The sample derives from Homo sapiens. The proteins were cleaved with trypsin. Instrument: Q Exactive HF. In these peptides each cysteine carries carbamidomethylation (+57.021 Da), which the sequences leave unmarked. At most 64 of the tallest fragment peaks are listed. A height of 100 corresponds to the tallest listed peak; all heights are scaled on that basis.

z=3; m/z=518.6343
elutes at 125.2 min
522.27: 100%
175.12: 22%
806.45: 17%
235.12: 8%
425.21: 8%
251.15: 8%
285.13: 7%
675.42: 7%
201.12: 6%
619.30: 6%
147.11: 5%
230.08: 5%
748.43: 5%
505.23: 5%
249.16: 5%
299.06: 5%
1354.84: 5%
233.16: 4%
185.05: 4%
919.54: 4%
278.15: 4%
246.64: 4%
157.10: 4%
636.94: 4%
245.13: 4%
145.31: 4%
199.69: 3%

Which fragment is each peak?
175.12: y1; 235.12: int PH; 251.15: int HL; 425.21: y3; 505.23: y4-NH3; 522.27: y4; 675.42: b6; 748.43: y6; 806.45: b7; 919.54: b8

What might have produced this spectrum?
1. TPHLLLMLLPSYR, near certain

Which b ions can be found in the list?
b6, b7 and b8.

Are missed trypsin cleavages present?
No site was missed.

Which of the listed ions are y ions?
y1, y3, y4 and y6.

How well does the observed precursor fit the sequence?
+0.7 ppm, based on a calculated m/z of 518.6339.